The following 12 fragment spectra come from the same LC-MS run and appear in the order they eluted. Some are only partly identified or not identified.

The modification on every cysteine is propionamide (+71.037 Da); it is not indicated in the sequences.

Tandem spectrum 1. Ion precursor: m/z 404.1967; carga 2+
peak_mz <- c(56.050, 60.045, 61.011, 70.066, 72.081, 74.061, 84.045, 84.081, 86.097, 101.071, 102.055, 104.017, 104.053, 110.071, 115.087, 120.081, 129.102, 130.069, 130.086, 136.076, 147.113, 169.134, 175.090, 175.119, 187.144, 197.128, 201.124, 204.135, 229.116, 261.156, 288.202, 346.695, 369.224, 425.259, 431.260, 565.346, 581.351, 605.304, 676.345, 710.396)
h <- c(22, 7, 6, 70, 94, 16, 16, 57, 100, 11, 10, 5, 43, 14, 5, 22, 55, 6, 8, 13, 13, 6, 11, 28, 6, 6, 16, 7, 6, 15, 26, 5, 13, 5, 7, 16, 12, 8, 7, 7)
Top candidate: MACGLGGK
Conf.: near certain
Modified residues: only the fixed ones
Bonds covered: 6 of 7
Protein's organism: Homo sapiens
Fragment matches:
86.097,imm(L/I)
84.081,imm(K-NH3)
129.102,y(1)-H2O
104.053,imm(M)
261.156,y(3)
147.113,y(1)
175.090,a(2)
605.304,y(6)
130.086,y(1)-NH3
431.260,y(5)
204.135,y(2)
676.345,y(7)

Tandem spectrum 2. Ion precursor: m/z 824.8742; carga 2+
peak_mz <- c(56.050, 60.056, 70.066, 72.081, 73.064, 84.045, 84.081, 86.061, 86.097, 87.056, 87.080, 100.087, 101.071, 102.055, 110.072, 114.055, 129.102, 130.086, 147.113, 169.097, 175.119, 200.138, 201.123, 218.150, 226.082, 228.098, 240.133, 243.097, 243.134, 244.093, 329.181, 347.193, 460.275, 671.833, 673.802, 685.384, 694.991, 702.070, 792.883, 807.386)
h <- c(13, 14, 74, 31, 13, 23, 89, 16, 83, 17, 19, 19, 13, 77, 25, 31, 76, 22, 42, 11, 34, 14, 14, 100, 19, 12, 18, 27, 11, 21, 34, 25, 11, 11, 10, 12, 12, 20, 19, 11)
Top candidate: [+42.0106]-AENGDNEKM[+15.9949]AALEAK
Conf.: very likely
Modified residues: acetylation on the N-terminus and oxidation on M9
Bonds covered: 6 of 14
Protein's organism: Homo sapiens
Fragment matches:
218.150,y(2)
84.081,imm(K-NH3)
86.097,imm(L/I)
102.055,imm(E)
129.102,y(1)-H2O
147.113,y(1)
329.181,y(3)-H2O
114.055,b(1)
243.097,b(2)
347.193,y(3)
84.045,imm(E-H2O)
130.086,y(1)-NH3
792.883,prec-CH4SO^2
87.056,imm(N)
86.061,a(1)
200.138,y(2)-H2O
201.123,y(2)-NH3
685.384,y(7)-CH4SO
460.275,y(4)

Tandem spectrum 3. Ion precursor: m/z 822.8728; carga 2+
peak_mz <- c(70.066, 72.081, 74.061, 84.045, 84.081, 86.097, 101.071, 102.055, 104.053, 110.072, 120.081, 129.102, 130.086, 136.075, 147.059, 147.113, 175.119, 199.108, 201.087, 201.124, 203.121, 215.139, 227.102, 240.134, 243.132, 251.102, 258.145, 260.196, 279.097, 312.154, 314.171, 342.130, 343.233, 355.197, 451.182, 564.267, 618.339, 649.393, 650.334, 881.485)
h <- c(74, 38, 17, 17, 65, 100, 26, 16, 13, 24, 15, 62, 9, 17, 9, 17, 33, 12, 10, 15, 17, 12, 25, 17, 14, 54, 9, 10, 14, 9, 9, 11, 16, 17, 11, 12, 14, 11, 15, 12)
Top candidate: DYTGCSTSESLSPVK
Conf.: toss-up
Fragment matches:
86.097,imm(L/I)
70.066,imm(P)
84.081,imm(K-NH3)
129.102,y(1)-H2O
251.102,a(2)
72.081,imm(V)
147.113,y(1)
136.075,imm(Y)
84.045,imm(E-H2O)
74.061,imm(T)
343.233,y(3)
102.055,imm(E)
279.097,b(2)
130.086,y(1)-NH3

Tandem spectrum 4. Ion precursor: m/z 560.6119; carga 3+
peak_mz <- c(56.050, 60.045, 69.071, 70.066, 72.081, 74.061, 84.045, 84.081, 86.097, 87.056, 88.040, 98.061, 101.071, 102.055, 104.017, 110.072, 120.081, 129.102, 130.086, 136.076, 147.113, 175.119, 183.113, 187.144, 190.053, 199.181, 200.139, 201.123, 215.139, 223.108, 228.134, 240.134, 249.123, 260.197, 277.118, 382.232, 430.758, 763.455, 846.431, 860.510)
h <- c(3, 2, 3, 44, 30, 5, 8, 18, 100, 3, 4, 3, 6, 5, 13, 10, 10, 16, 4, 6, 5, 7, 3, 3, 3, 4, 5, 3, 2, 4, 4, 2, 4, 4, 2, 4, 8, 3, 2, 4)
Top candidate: CSDSDGLAPPQHLIR
Conf.: toss-up
Fragment matches:
86.097,imm(L/I)
70.066,imm(P)
110.072,imm(H)
430.758,y(7)^2
84.045,imm(Q-NH3)
175.119,y(1)
101.071,imm(Q)
860.510,y(7)
382.232,y(6)^2
88.040,imm(D)
763.455,y(6)
60.045,imm(S)

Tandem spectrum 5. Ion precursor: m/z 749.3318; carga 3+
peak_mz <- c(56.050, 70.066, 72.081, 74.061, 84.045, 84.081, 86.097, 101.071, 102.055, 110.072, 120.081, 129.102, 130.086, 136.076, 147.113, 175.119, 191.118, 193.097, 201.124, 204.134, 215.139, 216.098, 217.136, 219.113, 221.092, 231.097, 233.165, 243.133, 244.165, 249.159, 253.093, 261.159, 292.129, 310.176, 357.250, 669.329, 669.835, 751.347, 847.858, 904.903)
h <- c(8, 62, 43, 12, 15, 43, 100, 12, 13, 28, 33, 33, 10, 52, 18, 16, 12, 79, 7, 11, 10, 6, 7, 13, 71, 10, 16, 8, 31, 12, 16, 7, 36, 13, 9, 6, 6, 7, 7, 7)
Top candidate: GYAFIEYEHERDMHSAYK
Conf.: very likely
Modified residues: none
Bonds covered: 5 of 17
Protein's organism: Homo sapiens
Fragment matches:
86.097,imm(L/I)
193.097,a(2)
221.092,b(2)
136.076,imm(Y)
84.081,imm(K-NH3)
292.129,b(3)
129.102,y(1)-H2O
120.081,imm(F)
110.072,imm(H)
147.113,y(1)
233.165,int FI-CO
84.045,imm(E-H2O)
219.113,int AF
310.176,y(2)
102.055,imm(E)
191.118,int AF-CO
74.061,y(1)^2
130.086,y(1)-NH3
215.139,int IE-CO
243.133,int IE
261.159,int FI
847.858,y(13)^2

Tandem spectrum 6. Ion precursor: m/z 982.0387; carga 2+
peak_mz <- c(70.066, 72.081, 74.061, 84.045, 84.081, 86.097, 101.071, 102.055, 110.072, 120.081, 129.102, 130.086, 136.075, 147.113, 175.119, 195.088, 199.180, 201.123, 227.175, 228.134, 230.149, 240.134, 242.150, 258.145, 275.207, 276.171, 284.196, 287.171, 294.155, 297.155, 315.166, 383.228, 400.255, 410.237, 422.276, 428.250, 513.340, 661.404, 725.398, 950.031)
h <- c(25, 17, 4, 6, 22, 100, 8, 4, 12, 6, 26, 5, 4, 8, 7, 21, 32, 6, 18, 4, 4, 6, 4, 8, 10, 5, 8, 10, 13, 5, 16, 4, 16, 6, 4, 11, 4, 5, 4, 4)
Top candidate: ILGSGISSSSVLHGM[+15.9949]VFKK
Conf.: very likely
Modified residues: oxidation on M15
Bonds covered: 7 of 18
Protein's organism: Homo sapiens
Fragment matches:
86.097,imm(L/I)
199.180,a(2)
129.102,y(1)-H2O
84.081,imm(K-NH3)
195.088,int HG
227.175,b(2)
72.081,imm(V)
400.255,a(5)
315.166,int LGSG
110.072,imm(H)
428.250,b(5)
275.207,y(2)
258.145,int LGS
147.113,y(1)
284.196,b(3)
410.237,b(5)-H2O
201.123,int IS
120.081,imm(F)
240.134,int LGS-H2O
276.171,int FK
130.086,y(1)-NH3
661.404,y(6)-CH4SO
725.398,y(6)
422.276,y(3)

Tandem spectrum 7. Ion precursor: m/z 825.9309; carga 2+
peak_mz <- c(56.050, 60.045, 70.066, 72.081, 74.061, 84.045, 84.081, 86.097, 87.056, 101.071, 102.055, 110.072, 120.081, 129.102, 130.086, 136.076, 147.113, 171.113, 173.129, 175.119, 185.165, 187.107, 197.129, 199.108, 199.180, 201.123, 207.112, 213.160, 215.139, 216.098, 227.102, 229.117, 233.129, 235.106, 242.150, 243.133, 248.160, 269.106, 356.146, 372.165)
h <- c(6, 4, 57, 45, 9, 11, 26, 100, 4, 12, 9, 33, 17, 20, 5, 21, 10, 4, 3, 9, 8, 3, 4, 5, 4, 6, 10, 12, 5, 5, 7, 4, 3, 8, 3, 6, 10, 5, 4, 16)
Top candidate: YAHMINGFTALALTK
Conf.: very likely
Modified residues: none
Bonds covered: 4 of 14
Protein's organism: Homo sapiens
Fragment matches:
86.097,imm(L/I)
110.072,imm(H)
84.081,imm(K-NH3)
136.076,imm(Y)
129.102,y(1)-H2O
120.081,imm(F)
372.165,b(3)
207.112,a(2)
248.160,y(2)
147.113,y(1)
74.061,imm(T)
235.106,b(2)
215.139,int LT
130.086,y(1)-NH3
269.106,int HM
87.056,imm(N)
197.129,int LT-H2O

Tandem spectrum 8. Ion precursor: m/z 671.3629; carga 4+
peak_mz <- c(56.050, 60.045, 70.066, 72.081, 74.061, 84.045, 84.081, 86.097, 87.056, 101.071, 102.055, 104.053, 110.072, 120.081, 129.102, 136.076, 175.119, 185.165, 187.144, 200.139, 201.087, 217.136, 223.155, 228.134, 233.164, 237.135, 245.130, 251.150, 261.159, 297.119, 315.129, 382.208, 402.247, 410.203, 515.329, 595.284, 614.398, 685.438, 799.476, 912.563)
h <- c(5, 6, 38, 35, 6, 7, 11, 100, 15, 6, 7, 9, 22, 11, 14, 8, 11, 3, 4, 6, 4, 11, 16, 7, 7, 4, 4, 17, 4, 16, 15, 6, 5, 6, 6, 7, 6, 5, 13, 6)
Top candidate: HLFLTSKPM[+15.9949]VYLVNLSEKDYIR
Conf.: toss-up
Fragment matches:
86.097,imm(L/I)
70.066,imm(P)
72.081,imm(V)
110.072,imm(H)
251.150,b(2)
223.155,a(2)
87.056,imm(N)
120.081,imm(F)
84.081,imm(K-NH3)
175.119,y(1)
104.053,imm(M)
136.076,imm(Y)
84.045,imm(E-H2O)
228.134,int NL
102.055,imm(E)
233.164,int LF-CO
60.045,imm(S)
74.061,imm(T)
200.139,int NL-CO
261.159,int LF

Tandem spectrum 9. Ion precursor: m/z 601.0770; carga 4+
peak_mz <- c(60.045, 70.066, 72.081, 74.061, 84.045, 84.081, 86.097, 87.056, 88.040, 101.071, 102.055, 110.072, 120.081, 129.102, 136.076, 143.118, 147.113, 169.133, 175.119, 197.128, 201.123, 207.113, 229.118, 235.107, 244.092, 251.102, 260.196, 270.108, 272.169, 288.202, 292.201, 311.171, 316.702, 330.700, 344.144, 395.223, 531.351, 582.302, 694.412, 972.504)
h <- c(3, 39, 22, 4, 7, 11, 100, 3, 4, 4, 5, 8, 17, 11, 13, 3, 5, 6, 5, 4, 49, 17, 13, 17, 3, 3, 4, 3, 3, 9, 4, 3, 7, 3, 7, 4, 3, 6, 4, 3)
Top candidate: IGRPVHEFM[+15.9949]LKPGDLLYFPR
Conf.: very likely
Modified residues: oxidation on M9
Bonds covered: 5 of 19
Protein's organism: Homo sapiens
Fragment matches:
86.097,imm(L/I)
201.123,int DL-CO
70.066,imm(P)
72.081,imm(V)
120.081,imm(F)
229.118,int DL
136.076,imm(Y)
84.081,imm(K-NH3)
110.072,imm(H)
84.045,imm(E-H2O)
169.133,int PV-CO
582.302,y(4)
175.119,y(1)
102.055,imm(E)
197.128,int PV
395.223,b(7)^2
88.040,imm(D)
272.169,y(2)
143.118,a(2)
330.700,b(6)^2
270.108,int PGD

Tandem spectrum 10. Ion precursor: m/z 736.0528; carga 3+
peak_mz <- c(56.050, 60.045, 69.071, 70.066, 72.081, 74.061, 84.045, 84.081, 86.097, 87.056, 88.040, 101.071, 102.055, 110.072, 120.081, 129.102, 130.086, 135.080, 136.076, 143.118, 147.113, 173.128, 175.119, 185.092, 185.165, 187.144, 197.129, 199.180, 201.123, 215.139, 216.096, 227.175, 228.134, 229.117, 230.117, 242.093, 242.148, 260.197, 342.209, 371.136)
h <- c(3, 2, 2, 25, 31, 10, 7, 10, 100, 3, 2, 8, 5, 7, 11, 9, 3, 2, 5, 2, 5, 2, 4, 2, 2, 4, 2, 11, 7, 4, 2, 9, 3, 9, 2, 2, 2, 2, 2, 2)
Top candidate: ILATGANVILTTGGIDDM[+15.9949]CLK
Conf.: toss-up
Fragment matches:
86.097,imm(L/I)
72.081,imm(V)
199.180,a(2)
84.081,imm(K-NH3)
74.061,y(1)^2
129.102,y(1)-H2O
227.175,b(2)
229.117,int ID
201.123,int ID-CO
147.113,y(1)
215.139,int LT
187.144,int LT-CO
130.086,y(1)-NH3
87.056,imm(N)
228.134,int GGI
197.129,int LT-H2O
260.197,y(2)
88.040,imm(D)
216.096,int TGG

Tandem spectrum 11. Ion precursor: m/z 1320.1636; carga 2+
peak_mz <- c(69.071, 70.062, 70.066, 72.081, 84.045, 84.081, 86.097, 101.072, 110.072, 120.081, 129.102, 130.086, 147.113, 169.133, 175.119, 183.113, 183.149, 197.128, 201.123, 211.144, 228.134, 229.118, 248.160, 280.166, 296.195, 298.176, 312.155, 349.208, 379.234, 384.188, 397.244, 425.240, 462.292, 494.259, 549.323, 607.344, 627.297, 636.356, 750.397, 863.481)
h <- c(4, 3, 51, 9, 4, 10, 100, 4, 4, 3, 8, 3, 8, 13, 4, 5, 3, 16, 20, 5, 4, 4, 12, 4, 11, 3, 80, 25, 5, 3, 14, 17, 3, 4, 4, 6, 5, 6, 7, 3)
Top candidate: ISIPVDISDSDM[+15.9949]M[+15.9949]LNIINSSITTK
Conf.: very likely
Modified residues: oxidation on M12 and oxidation on M13
Bonds covered: 9 of 23
Protein's organism: Homo sapiens
Fragment matches:
86.097,imm(L/I)
312.155,int PVD
70.066,imm(P)
349.208,y(3)
201.123,b(2)
425.240,int IPVD
197.128,int PV
397.244,int SIPV
169.133,int PV-CO
248.160,y(2)
296.195,b(3)-H2O
84.081,imm(K-NH3)
72.081,imm(V)
129.102,y(1)-H2O
147.113,y(1)
750.397,y(7)
636.356,y(6)
607.344,b(6)-H2O
211.144,int IP
183.113,b(2)-H2O
627.297,int PVDISD
280.166,int SIP-H2O
229.118,int DI
549.323,y(5)
228.134,int LN
462.292,y(4)
183.149,int IP-CO
130.086,y(1)-NH3
863.481,y(8)
298.176,int SIP

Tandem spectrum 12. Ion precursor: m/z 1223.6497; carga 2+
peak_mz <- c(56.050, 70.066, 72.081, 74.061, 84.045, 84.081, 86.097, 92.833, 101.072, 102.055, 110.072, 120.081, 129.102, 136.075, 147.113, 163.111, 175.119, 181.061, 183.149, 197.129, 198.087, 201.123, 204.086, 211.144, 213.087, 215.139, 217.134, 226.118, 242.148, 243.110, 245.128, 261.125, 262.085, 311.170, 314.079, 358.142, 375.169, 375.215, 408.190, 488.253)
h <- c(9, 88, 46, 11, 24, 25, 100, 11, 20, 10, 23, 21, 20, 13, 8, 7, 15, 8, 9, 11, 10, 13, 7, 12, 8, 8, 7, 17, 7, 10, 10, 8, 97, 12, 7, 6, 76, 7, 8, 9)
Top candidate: NM[+15.9949]LLQNPQLAYALLQAQVVM[+15.9949]R
Conf.: toss-up
Fragment matches:
86.097,imm(L/I)
262.085,b(2)
70.066,imm(P)
375.169,b(3)
72.081,imm(V)
84.045,imm(Q-NH3)
101.072,imm(Q)
226.118,int PQ
175.119,y(1)
136.075,imm(Y)
311.170,b(3)-CH4SO
198.087,b(2)-CH4SO
243.110,int QN
488.253,b(4)
261.125,int M[+15.9949]L
242.148,int LQ
358.142,b(3)-NH3

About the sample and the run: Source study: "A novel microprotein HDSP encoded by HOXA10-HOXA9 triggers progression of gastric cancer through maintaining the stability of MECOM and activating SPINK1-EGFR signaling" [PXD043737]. Species sampled: Homo sapiens. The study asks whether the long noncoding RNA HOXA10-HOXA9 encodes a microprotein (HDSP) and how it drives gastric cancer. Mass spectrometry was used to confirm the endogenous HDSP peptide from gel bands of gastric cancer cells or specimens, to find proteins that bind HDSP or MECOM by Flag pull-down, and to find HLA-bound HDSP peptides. Proteins were separated by SDS-PAGE, and the band at the HDSP molecular weight or the anti-Flag immunoprecipitates were digested in-gel with trypsin. Analysis was nano-LC-MS/MS on a Q Exactive with a Mascot search against UniProt human. The proteins had been digested by trypsin. Instrument: Q Exactive HF (fragmentation by HCD).